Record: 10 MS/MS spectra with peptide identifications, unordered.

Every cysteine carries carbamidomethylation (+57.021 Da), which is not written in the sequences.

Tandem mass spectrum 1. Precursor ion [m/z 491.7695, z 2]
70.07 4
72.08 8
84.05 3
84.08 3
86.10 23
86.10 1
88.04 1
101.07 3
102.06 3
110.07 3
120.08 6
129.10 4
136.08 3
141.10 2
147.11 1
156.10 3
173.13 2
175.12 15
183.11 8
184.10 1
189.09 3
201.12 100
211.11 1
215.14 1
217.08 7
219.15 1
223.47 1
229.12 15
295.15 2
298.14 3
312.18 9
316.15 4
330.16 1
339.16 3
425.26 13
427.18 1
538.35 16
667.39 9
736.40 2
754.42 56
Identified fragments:
y1: 175.12
y2: 312.18
y3: 425.26
y4: 538.35
y5: 667.39
y6: 754.42
b2: 229.12
b3: 316.15
y2-NH3: 295.15
b2-H2O: 211.11
b3-H2O: 298.14
b4-H2O: 427.18
a1: 88.04
a2: 201.12
internal SE-CO: 189.09
internal SE: 217.08
internal ISE: 330.16
imm E-H2O: 84.05
imm L/I: 86.10
imm E: 102.06
imm H: 110.07
Leading candidate: DISELLHR
Match probability: 0.99
Lower-ranked matches: none close
Theoretical neutral mass: 981.5243 Da; Mass error: +0.1 ppm; Neutral mass: 981.524 Da

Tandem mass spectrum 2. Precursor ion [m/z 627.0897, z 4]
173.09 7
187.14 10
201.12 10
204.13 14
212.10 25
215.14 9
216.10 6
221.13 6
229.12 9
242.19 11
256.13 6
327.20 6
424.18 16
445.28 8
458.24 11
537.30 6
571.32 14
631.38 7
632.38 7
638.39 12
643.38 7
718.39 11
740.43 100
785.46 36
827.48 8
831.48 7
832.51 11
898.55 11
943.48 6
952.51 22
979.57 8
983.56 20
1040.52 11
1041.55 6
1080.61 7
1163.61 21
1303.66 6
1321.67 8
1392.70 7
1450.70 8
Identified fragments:
y2: 204.13
y6: 643.38
y7: 740.43
y9: 952.51
y11: 1163.61
y13: 1321.67
b6: 638.39
b7: 785.46
b8: 898.55
y13-H2O: 1303.66
internal LS: 201.12
internal PN: 212.10
internal SQ: 216.10
internal VE: 229.12
internal GTP: 256.13
internal PNPD: 424.18
internal PPVKD: 537.30
Leading candidate: KPAIVEFLSQAGTPNPDPPVKDGK
Match probability: 0.90
Lower-ranked matches: none close
Theoretical neutral mass: 2504.3275 Da; Mass error: +0.9 ppm; Source protein: protein disulfide-isomerase (BJF96_g9513, A0A2J8DXY0); Protein's organism: Verticillium dahliae; Neutral mass: 2504.330 Da

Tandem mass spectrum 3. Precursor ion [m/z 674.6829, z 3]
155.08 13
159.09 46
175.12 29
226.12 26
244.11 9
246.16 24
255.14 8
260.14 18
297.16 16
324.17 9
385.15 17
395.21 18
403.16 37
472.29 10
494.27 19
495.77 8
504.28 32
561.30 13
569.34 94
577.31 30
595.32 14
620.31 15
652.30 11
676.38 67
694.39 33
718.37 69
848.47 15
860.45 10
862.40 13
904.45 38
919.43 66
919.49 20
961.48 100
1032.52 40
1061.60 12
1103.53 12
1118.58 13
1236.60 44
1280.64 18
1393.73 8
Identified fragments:
y1: 175.12
y4: 504.28
y6: 718.37
y7: 904.45
y8: 961.48
y9: 1032.52
y10: 1103.53
b3: 324.17
b4: 395.21
b5: 494.27
b6: 595.32
b7: 694.39
b9: 848.47
b10: 919.49
b11(2+): 495.77
b13: 1118.58
b6-H2O: 577.31
b7-H2O: 676.38
internal PG: 155.08
internal PGA: 226.12
internal GW: 244.11
internal PGAA: 297.16
imm W: 159.09
Leading candidate: SVHAVTVPGAAAGWVDTVER
Match probability: 0.99
Lower-ranked matches: none close
Theoretical neutral mass: 2021.0330 Da; Mass error: -3.0 ppm; Neutral mass: 2021.027 Da

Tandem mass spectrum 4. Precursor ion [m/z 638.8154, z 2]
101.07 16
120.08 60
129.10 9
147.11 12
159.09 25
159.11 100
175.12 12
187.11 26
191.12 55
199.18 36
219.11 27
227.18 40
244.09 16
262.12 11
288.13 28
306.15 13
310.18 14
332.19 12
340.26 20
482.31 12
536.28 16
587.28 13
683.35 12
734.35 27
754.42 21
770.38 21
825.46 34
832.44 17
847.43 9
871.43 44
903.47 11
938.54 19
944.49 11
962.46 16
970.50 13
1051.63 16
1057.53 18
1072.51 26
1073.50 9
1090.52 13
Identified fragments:
y1: 147.11
y2: 310.18
y4: 587.28
y5: 734.35
y6: 847.43
y7: 962.46
y8: 1090.52
b2: 187.11
y1-H2O: 129.10
y8-H2O: 1072.51
y8-NH3: 1073.50
a2: 159.11
imm Q: 101.07
imm F: 120.08
Leading candidate: SVQDIFNYYK
Match probability: 0.99
Lower-ranked matches: none close
Theoretical neutral mass: 1275.6136 Da; Mass error: +2.1 ppm; Source protein: Transaldolase (BJF96_g5255, A0A444RSW9); Protein's organism: Verticillium dahliae; Neutral mass: 1275.616 Da

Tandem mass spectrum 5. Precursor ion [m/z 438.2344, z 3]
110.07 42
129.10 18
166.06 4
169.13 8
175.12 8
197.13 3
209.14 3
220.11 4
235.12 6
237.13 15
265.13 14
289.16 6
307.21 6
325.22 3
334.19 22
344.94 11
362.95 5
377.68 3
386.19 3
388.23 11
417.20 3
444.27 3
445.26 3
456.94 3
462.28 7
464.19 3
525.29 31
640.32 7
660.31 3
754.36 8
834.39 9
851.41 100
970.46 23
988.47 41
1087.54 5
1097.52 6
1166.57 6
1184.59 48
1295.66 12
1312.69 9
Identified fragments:
y1: 175.12
y2: 289.16
y3: 388.23
y4: 525.29
y5: 640.32
y6: 754.36
y6(2+): 377.68
y7: 851.41
y8: 988.47
y9: 1087.54
y10: 1184.59
b3: 325.22
b4: 462.28
y7-NH3: 834.39
y7-H2O(2+): 417.20
y8-H2O: 970.46
b3-H2O: 307.21
b4-H2O: 444.27
b4-NH3: 445.26
precursor: 1312.69
internal PV-CO: 169.13
internal PV: 197.13
internal VH-CO: 209.14
internal HP: 235.12
internal VH: 237.13
internal PVH: 334.19
internal HPND: 464.19
internal PVHPND: 660.31
imm H: 110.07
Leading candidate: KPVHPNDHVNR
Match probability: 0.99
Lower-ranked matches: none close
Theoretical neutral mass: 1311.6796 Da; Mass error: +1.3 ppm; Source protein: fumarate hydratase (BJF96_g5367, A0A2J8D115); Protein's organism: Verticillium dahliae; Neutral mass: 1311.681 Da

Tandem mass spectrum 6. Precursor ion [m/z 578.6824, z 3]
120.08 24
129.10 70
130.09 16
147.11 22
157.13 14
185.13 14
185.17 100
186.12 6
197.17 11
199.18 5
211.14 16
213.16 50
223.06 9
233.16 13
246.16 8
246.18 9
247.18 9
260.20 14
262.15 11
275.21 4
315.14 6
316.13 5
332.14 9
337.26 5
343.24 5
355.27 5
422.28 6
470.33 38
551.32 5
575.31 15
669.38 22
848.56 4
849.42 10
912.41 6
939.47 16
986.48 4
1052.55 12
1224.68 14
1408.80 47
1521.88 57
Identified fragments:
y1: 147.11
y2: 260.20
y4: 470.33
y7: 848.56
y10: 1224.68
y11(2+): 669.38
y12: 1408.80
y13: 1521.88
b2: 213.16
y1-H2O: 129.10
y1-NH3: 130.09
y3-H2O: 355.27
a2: 185.17
internal IA-CO: 157.13
internal IA: 185.13
internal IP: 211.14
Leading candidate: LVIALCSEHKIPLIK
Match probability: 0.99
Lower-ranked matches: none close
Theoretical neutral mass: 1733.0273 Da; Mass error: -1.1 ppm; Source protein: 40S ribosomal protein S12 (BJF96_g9969, A0A2J8D1Z1); Protein's organism: Verticillium dahliae; Neutral mass: 1733.025 Da

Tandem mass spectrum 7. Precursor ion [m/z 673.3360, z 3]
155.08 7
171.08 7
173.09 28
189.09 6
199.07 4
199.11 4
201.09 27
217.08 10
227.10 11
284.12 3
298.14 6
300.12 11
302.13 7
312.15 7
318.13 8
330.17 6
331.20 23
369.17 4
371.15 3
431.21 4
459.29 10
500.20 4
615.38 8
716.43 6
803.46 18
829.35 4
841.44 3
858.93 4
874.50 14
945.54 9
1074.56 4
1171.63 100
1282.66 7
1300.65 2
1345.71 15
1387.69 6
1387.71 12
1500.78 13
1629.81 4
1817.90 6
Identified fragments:
y3: 331.20
y4: 459.29
y6: 615.38
y7: 716.43
y8: 803.46
y9: 874.50
y10: 945.54
y12: 1171.63
y14: 1387.71
y15: 1500.78
y16: 1629.81
y17(2+): 858.93
y18: 1817.90
b2: 201.09
b3: 302.13
y13-H2O: 1282.66
b3-H2O: 284.12
b4-H2O: 371.15
b5-H2O: 500.20
b8-H2O: 829.35
a2: 173.09
internal TS-H2O: 171.08
internal TS: 189.09
internal SE-H2O: 199.07
internal EP-CO: 199.11
internal SE: 217.08
internal EP: 227.10
internal PEA: 298.14
internal ETS-H2O: 300.12
internal SEL-H2O: 312.15
internal ETS: 318.13
internal SEL: 330.17
internal PEAA: 369.17
internal TSEL: 431.21
Leading candidate: AETSELSEPEAASTGVKPSK
Match probability: 0.99
Lower-ranked matches: none close
Theoretical neutral mass: 2016.9851 Da; Mass error: +0.5 ppm; Neutral mass: 2016.986 Da

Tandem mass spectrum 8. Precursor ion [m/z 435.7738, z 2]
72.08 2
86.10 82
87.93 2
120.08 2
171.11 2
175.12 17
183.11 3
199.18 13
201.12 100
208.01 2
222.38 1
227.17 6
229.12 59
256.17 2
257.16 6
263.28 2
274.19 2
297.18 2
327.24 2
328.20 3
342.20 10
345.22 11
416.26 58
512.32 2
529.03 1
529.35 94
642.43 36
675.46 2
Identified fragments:
y1: 175.12
y2: 274.19
y3: 345.22
y4: 416.26
y5: 529.35
y6: 642.43
b2: 229.12
b3: 342.20
y2-NH3: 257.16
y3-NH3: 328.20
y5-NH3: 512.32
a2: 201.12
internal AV: 171.11
internal LI-CO: 199.18
internal LI: 227.17
internal LAA: 256.17
imm V: 72.08
imm L/I: 86.10
Leading candidate: DLILAAVR
Match probability: 0.99
Lower-ranked matches: none close
Theoretical neutral mass: 869.5335 Da; Mass error: -0.5 ppm; Neutral mass: 869.533 Da

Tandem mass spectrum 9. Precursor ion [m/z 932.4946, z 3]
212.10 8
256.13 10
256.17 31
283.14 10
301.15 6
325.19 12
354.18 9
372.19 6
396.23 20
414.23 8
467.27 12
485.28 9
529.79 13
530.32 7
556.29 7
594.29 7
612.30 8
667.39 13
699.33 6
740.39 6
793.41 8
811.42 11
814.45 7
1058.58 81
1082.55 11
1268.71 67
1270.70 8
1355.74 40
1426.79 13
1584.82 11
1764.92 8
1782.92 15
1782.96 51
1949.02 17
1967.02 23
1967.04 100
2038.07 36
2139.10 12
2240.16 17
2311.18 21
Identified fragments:
y4: 530.32
y5: 667.39
y6: 814.45
y8: 1058.58
y8(2+): 529.79
y10: 1268.71
y11: 1355.74
y12: 1426.79
y16: 1782.96
y18: 1967.04
y19: 2038.07
y20: 2139.10
y21: 2240.16
y22: 2311.18
b3: 256.17
b5: 414.23
b6: 485.28
y5-H2O(2+): 325.19
y16-H2O: 1764.92
y18-H2O: 1949.02
b5-H2O: 396.23
b6-H2O: 467.27
b9-H2O: 740.39
b10-H2O: 811.42
internal APS: 256.13
internal AASA: 301.15
Leading candidate: ALAASAATTAPSPTGTASPIPFFHLLER
Match probability: 0.98
Lower-ranked matches: none close
Theoretical neutral mass: 2794.4654 Da; Mass error: -1.2 ppm; Neutral mass: 2794.462 Da

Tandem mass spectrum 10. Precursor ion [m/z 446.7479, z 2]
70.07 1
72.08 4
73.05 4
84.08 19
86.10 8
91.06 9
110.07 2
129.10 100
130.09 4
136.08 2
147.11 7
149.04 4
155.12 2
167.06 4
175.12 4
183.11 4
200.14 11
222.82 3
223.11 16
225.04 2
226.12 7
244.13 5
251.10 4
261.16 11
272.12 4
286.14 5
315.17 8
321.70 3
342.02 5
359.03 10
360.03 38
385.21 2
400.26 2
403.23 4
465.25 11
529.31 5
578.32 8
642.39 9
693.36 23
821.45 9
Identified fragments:
y1: 147.11
y2: 261.16
y4: 465.25
y5: 578.32
y6: 693.36
y7: 821.45
b2: 200.14
b3: 315.17
y1-H2O: 129.10
y1-NH3: 130.09
y2-NH3: 244.13
b2-NH3: 183.11
internal DIG: 286.14
imm K-NH3: 84.08
imm L/I: 86.10
Leading candidate: AKDIGFNK
Match probability: 0.99
Lower-ranked matches: none close
Theoretical neutral mass: 891.4814 Da; Mass error: -0.2 ppm; Source protein: Uncharacterized protein (BJF96_g1462, A0A2J8CEZ0); Protein's organism: Verticillium dahliae; Neutral mass: 891.481 Da

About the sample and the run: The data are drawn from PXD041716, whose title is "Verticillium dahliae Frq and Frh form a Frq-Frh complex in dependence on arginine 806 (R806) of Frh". Sample species: Verticillium dahliae JR2. Mycelia grown 2 days in simulated xylem medium in light; GFP-trap pull-down; chloroform-methanol extraction; trypsin digestion with RapiGest; StageTip cleanup; LC-MS/MS on Q Exactive HF (HCD); MaxQuant/Perseus label-free analysis. The enzyme used for digestion was trypsin. Instrument: Q Exactive HF. These are deconvoluted peaks, so an ion of higher charge, the precursor included, can appear at its 1+ m/z.